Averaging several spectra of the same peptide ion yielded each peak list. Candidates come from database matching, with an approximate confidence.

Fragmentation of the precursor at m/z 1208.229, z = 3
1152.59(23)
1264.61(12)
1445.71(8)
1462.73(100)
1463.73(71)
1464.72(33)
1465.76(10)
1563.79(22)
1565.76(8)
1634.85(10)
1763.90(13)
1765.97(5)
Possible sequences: {"(+304.21)-DATAAGVYVHYYEDEATPTGTC(+57.02)GVC(+57.02)VLGGER": "low, 60%"}
Labelled peaks: 1152.59 (b9) | 1264.61 (y12) | 1462.73 (y14) | 1463.73 (y14 13C) | 1563.79 (y15) | 1634.85 (y16) | 1763.90 (y17)

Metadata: This one is from Arabidopsis thaliana. The method of fragmentation was CID. MS2 resolution: low (0.5 m/z tolerance).